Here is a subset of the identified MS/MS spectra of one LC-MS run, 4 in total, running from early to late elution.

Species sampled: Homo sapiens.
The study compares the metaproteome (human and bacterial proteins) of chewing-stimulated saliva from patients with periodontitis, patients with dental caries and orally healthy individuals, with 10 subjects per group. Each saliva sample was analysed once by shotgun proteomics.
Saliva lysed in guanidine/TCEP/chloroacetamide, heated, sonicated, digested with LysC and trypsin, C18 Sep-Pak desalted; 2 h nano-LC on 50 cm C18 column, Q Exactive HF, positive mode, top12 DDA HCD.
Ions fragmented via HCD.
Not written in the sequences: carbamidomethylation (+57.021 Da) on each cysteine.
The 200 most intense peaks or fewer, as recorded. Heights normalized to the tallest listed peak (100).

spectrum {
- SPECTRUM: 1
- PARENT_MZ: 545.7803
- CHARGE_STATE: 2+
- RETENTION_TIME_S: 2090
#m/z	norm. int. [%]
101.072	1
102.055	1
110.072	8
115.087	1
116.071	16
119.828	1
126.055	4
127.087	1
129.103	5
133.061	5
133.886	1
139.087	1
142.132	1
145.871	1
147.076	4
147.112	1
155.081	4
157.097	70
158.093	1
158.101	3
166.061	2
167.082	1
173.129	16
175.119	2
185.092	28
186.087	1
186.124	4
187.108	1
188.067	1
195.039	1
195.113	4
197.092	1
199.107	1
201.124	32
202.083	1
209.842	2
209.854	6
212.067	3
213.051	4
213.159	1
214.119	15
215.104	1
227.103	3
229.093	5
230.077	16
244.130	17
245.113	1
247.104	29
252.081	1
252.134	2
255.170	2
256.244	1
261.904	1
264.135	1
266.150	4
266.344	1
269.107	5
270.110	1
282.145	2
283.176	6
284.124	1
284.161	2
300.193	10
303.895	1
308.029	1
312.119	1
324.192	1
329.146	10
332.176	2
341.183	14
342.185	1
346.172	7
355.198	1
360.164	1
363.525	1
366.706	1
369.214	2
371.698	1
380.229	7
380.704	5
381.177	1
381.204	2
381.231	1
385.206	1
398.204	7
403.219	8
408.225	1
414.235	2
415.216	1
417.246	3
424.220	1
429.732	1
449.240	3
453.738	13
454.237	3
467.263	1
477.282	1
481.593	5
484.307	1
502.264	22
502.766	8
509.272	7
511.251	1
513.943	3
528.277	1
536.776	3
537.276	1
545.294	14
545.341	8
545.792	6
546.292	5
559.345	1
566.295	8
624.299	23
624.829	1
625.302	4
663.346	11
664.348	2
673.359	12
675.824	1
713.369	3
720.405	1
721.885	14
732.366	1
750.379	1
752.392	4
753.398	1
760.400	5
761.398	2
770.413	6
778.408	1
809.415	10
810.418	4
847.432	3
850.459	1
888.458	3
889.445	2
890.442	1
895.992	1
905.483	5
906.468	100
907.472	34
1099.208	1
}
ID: SPPGKPQ[Deamidated]GPPQ
Conf.: almost certain, 99%
Modifications: deamidation on Q7
Molecular formula: C48H75N13O16
Backbone bonds with an ion: 9 of 10
Marked peaks:
y1	147.08
y2	244.13
y3	341.18
y4	398.20
y6	624.30
y7	752.39
y8	809.42
y9	906.47
y9^2	453.74
y10^2	502.26
b2	185.09
b3	282.15
b5	467.26
b8	750.38
b9	847.43
b9^2	424.22
y2-NH3	227.10
y4-NH3	381.18
y9-NH3	889.45
b2-H2O	167.08
b3-H2O	264.14
b8-H2O	732.37
b9-H2O^2	415.22
a2	157.10
precursor-H2O^2	536.78
int PG-CO	127.09
int PG	155.08
int GK	186.12
int PP	195.11
int PPG	252.13
int PGK	283.18
int PQ[Deamidated]G	284.12
int KPQ[Deamidated]	355.20
int PPGK	380.23
int PPGKP	477.28
int PGKPQ[Deamidated]	509.27
int PGKPQ[Deamidated]G	566.30
immonium Q	101.07
a2+i	158.10
y3+i	342.19
y9^2+i	454.24
y10^2+i	502.77
precursor-H2O^2+i	537.28
y6+i	625.30
y7+i	753.40
y8+i	810.42
y9-NH3+i	890.44
y9+i	907.47

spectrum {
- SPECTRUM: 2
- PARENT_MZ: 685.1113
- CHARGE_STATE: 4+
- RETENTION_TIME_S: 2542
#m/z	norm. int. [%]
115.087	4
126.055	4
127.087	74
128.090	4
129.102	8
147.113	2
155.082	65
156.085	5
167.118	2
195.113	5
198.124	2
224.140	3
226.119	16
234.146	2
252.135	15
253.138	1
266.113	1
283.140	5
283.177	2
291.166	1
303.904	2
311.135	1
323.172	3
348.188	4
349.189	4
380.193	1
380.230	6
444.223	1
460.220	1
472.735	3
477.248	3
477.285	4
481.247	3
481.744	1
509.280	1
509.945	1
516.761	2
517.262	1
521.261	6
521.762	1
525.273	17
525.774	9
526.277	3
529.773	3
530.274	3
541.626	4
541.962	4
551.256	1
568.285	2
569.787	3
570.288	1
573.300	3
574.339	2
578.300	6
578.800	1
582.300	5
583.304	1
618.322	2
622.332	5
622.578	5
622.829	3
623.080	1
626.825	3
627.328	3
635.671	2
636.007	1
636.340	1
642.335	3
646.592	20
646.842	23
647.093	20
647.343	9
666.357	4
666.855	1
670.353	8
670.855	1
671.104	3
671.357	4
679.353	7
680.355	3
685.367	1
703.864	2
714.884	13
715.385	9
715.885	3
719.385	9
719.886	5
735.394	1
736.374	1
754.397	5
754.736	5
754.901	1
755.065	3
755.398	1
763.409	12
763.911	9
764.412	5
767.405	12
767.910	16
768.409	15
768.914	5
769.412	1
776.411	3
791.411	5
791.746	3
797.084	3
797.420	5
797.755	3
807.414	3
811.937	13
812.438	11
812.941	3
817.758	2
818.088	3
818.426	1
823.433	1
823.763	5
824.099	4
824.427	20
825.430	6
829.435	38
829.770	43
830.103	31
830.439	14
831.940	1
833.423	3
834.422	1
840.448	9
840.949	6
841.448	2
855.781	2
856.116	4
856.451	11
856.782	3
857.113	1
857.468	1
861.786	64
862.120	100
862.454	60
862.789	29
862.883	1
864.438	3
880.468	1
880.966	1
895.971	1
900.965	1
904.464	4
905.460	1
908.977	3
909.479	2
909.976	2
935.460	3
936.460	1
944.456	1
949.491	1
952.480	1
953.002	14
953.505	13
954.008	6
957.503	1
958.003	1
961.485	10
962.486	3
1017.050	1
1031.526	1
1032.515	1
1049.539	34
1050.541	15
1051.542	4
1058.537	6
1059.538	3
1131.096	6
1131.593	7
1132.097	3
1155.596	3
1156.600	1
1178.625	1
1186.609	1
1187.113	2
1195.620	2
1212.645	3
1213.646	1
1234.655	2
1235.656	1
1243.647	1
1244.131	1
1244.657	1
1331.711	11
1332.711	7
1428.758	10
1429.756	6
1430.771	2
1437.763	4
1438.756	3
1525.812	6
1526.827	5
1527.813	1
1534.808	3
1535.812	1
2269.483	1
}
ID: GPPPQGGNKPQGPPPPGKPQGPPPQGGSK
Conf.: almost certain, 99%
Modifications: none
Molecular formula: C121H189N37O36
Backbone bonds with an ion: 24 of 28
Species: Homo sapiens
Marked peaks:
y1	147.11
y2	234.15
y3	291.17
y4	348.19
y6	573.30
y7	670.35
y8	767.41
y9	824.43
y10	952.48
y11	1049.54
y11^2	525.27
y13	1234.66
y14	1331.71
y14^2	666.36
y15	1428.76
y15^2	714.88
y16	1525.81
y16^2	763.41
y16^3	509.28
y17^2	811.94
y17^3	541.63
y18^2	840.45
y20^2	953.00
y20^3	635.67
y21^2	1017.05
y23^3	735.39
y24^2	1131.10
y24^3	754.40
y25^3	797.08
y26^2	1243.65
y26^3	829.44
y26^4	622.33
y27^3	861.79
y27^4	646.59
y28^4	670.86
b2	155.08
b3	252.14
b5	477.25
b9	833.42
b11	1058.54
b11^2	529.77
b15^2	703.86
b20^2	957.50
b25^2	1195.62
b28^3	864.44
y1-H2O	129.10
y10-NH3	935.46
y11-H2O	1031.53
y11-NH3	1032.52
y11-NH3^2	516.76
y18-NH3^2	831.94
y19-NH3^2	895.97
b5-NH3	460.22
b11-NH3^2	521.26
b25-H2O^2	1186.61
b25-NH3^2	1187.11
b27-NH3^2	1244.13
a2	127.09
a3	224.14
int PP-CO	167.12
int PP	195.11
int PQ-CO	198.12
int PQ	226.12
int PQG	283.14
int PGK	283.18
int PPQ	323.17
int GPPP	349.19
int PPQG	380.19
int PPGK	380.23
int PPPGK	477.29
int PPQGGN	551.26
int PPPPGK	574.34
int PQGGNK	582.30
a2+i	128.09
b2+i	156.09
b3+i	253.14
y11-NH3^2+i	517.26
b11-NH3^2+i	521.76
y11^2+i	525.77
y11^2+2i	526.28
b11^2+i	530.27
y17^3+i	541.96
int PQGGNK+i	583.30
y26^4+i	622.58
y26^4+2i	622.83
y26^4+3i	623.08
y20^3+i	636.01
y20^3+2i	636.34
y27^4+i	646.84
y27^4+2i	647.09
y27^4+3i	647.34
y14^2+i	666.86
y28^4+i	671.10
y28^4+2i	671.36
y15^2+i	715.39
y15^2+2i	715.89
y24^3+i	754.74
y24^3+2i	755.07
y24^3+3i	755.40
y16^2+i	763.91
y16^2+2i	764.41
y25^3+i	797.42
y25^3+2i	797.76
y17^2+i	812.44
y17^2+2i	812.94
y9+i	825.43
y26^3+i	829.77
y26^3+2i	830.10
y26^3+3i	830.44
b9+i	834.42
y18^2+i	840.95
y18^2+2i	841.45
y27^3+i	862.12
y27^3+2i	862.45
y27^3+3i	862.79
y10-NH3+i	936.46
y20^2+i	953.51
y20^2+2i	954.01
b20^2+i	958.00
y11+i	1050.54
y11+2i	1051.54
b11+i	1059.54
y24^2+i	1131.59
y24^2+2i	1132.10
y13+i	1235.66
y14+i	1332.71
y15+i	1429.76
y15+2i	1430.77
y16+i	1526.83

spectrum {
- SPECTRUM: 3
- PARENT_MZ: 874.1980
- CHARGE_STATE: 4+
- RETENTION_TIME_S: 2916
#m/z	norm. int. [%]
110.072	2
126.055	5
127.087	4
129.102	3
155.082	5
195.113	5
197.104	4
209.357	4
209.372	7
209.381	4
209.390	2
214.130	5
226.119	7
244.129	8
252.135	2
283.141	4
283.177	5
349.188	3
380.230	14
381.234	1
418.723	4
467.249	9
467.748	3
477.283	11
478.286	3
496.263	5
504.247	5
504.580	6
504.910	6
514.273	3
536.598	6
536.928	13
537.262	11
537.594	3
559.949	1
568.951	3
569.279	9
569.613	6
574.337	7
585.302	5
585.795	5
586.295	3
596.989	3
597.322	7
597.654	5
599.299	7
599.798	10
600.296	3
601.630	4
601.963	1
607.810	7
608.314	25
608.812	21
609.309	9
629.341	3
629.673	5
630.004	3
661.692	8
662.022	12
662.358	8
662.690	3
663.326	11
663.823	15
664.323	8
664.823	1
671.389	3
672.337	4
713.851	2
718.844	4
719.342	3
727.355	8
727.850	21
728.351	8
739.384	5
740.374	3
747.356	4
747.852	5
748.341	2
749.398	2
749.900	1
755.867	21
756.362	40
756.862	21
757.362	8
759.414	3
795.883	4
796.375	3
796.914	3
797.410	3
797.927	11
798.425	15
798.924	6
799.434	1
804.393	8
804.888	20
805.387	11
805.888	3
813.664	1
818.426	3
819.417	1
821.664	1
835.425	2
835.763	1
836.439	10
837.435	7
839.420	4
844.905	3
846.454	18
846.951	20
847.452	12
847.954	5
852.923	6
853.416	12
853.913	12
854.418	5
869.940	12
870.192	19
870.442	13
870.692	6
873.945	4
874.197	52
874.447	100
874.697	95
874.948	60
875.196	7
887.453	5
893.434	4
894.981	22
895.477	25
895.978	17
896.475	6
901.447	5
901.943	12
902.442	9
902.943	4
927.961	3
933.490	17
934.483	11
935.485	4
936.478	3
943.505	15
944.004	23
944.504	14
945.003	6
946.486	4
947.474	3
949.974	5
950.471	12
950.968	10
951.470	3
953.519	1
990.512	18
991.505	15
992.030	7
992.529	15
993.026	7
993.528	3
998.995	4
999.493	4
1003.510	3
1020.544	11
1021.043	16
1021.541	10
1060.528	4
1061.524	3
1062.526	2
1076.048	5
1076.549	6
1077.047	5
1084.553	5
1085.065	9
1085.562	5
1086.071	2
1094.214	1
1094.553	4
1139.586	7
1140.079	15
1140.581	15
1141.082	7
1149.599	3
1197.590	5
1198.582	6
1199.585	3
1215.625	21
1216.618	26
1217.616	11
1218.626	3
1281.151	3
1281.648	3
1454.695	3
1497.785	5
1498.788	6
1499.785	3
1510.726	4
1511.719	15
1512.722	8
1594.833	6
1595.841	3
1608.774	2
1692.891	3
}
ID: GRPQGPPQQGGHQQ[Deamidated]GPPPPPPGKPQGPPPQGGRPQ
Conf.: highly likely, 95%
Next best: GRPQGPPQQGGHQ[Deamidated]QGPPPPPPGKPQGPPPQGGRPQ (less likely, 5%)
The doubt is over which residue is modified.
Modifications: deamidation on Q14
Molecular formula: C152H233N51O45
Backbone bonds with an ion: 22 of 34
Species: Homo sapiens
Marked peaks (top candidate):
y2	244.13
y5	514.27
y7	739.38
y8	836.44
y8^2	418.72
y9	933.49
y9^2	467.25
y10	990.51
y12	1215.63
y12^2	608.31
y15	1497.79
y15^2	749.40
y16	1594.83
y16^2	797.93
y17^2	846.45
y18^2	894.98
y18^3	596.99
y19^2	943.51
y19^3	629.34
y20^2	992.03
y20^3	661.69
y21^2	1020.54
y22^2	1085.07
y33^3	1094.21
b2	214.13
b5	496.26
b8	818.43
b9	946.49
b10	1003.51
b11	1060.53
b12	1197.59
b12^2	599.30
b13^2	663.33
b14	1454.70
b14^2	727.85
b15	1511.72
b15^2	756.36
b15^3	504.58
b16	1608.77
b16^2	804.89
b16^3	536.93
b17^2	853.42
b17^3	569.28
b18^2	901.94
b18^3	601.63
b19^2	950.47
b20^2	999.00
b23^2	1140.08
b25^3	835.43
b26^2	1281.15
y2-H2O	226.12
y8-NH3	819.42
y12-NH3^2	599.80
b2-NH3	197.10
b14-H2O^2	718.84
b15-H2O^2	747.36
b15-NH3^2	747.85
b16-H2O^2	795.88
b16-NH3^2	796.38
b17-NH3^2	844.91
b18-NH3^2	893.43
precursor-NH3^4	869.94
precursor^4	874.20
int GP-CO	127.09
int GP	155.08
int PP	195.11
int GPP	252.14
int PQG	283.14
int PGK	283.18
int GPPP	349.19
int PPGK	380.23
int PPPGK	477.28
int PPPPGK	574.34
immonium H	110.07
int PPGK+i	381.23
y9^2+i	467.75
int PPPGK+i	478.29
b15^3+i	504.91
b16^3+i	537.26
b16^3+2i	537.59
b17^3+i	569.61
y12-NH3^2+i	600.30
b18^3+i	601.96
y12^2+i	608.81
y12^2+2i	609.31
y19^3+i	629.67
y19^3+2i	630.00
y20^3+i	662.02
y20^3+2i	662.36
y20^3+3i	662.69
b13^2+i	663.82
b13^2+2i	664.32
b13^2+3i	664.82
b14-H2O^2+i	719.34
b14^2+i	728.35
y15^2+i	749.90
b15^2+i	756.86
b15^2+2i	757.36
y16^2+i	798.43
y16^2+2i	798.92
b16^2+i	805.39
b16^2+2i	805.89
b25^3+i	835.76
y8+i	837.44
y17^2+i	846.95
y17^2+2i	847.45
y17^2+3i	847.95
b17^2+i	853.91
b17^2+2i	854.42
precursor-NH3^4+i	870.19
precursor-NH3^4+2i	870.44
precursor-NH3^4+3i	870.69
precursor^4+i	874.45
precursor^4+2i	874.70
precursor^4+3i	874.95
y18^2+i	895.48
y18^2+2i	895.98
y18^2+3i	896.48
b18^2+i	902.44
b18^2+2i	902.94
y19^2+i	944.00
y19^2+2i	944.50
y19^2+3i	945.00
b19^2+i	950.97
b19^2+2i	951.47
y20^2+i	992.53
y20^2+2i	993.03
y20^2+3i	993.53
b20^2+i	999.49
y21^2+i	1021.04
y21^2+2i	1021.54
b11+i	1061.52
b11+2i	1062.53
y22^2+i	1085.56
y22^2+2i	1086.07
y33^3+i	1094.55
b23^2+i	1140.58
b23^2+2i	1141.08
y12+i	1216.62
y12+2i	1217.62
y12+3i	1218.63
b26^2+i	1281.65
y15+i	1498.79
y15+2i	1499.79
b15+i	1512.72
y16+i	1595.84

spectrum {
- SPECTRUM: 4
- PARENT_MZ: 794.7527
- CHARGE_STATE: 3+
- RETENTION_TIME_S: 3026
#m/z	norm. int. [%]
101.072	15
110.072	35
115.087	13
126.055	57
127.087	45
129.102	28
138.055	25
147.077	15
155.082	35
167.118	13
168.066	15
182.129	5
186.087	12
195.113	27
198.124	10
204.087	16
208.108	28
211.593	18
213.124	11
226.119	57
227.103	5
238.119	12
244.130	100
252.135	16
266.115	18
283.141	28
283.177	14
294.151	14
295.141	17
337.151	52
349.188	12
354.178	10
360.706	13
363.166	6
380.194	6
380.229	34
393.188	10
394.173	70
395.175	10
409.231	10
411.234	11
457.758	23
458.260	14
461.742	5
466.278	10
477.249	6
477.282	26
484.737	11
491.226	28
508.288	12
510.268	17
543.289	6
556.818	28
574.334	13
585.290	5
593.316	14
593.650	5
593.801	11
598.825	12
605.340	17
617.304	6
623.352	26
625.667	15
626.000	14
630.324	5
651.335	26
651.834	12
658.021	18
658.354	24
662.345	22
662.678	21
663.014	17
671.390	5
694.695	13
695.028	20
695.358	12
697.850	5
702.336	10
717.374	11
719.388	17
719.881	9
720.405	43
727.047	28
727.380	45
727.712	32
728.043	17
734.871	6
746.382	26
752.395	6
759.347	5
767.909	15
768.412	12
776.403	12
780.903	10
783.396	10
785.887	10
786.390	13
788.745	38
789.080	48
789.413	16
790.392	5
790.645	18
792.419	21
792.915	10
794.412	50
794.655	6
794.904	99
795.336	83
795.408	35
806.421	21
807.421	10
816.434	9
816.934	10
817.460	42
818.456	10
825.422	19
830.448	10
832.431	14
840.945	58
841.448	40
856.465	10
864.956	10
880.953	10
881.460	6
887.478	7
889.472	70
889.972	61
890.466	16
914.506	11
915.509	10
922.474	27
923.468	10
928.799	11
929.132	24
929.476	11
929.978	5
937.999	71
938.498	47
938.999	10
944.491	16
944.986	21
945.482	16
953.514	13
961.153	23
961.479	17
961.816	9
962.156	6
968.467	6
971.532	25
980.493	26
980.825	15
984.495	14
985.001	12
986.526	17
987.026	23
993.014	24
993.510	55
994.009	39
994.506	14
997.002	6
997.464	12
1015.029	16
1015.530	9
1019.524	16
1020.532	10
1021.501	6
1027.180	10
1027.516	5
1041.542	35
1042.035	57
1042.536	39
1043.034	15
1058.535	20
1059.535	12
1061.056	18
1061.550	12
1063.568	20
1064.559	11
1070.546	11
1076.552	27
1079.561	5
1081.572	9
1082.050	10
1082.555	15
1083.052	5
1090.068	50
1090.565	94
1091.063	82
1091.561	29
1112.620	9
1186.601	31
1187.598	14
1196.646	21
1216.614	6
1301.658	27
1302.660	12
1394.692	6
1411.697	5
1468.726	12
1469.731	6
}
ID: QPKGPPPPPGQPQNGGQPPPGQPK
Conf.: highly likely, 90%
Modifications: none
Molecular formula: C106H164N32O31
Backbone bonds with an ion: 9 of 23
Marked peaks:
y6	623.35
y7	720.41
y7^2	360.71
y11	1076.55
y13	1301.66
y13^2	651.34
b2	226.12
b4	411.23
b5	508.29
b6	605.34
b10	953.51
b11	1081.57
y1-H2O	129.10
y22-NH3^2	1070.55
b2-H2O	208.11
b11-H2O	1063.57
b21-H2O^2	997.00
a1	101.07
a2	198.12
precursor-H2O^3	788.75
y13^2+i	651.83
precursor-H2O^3+i	789.08
precursor-H2O^3+2i	789.41
y13+i	1302.66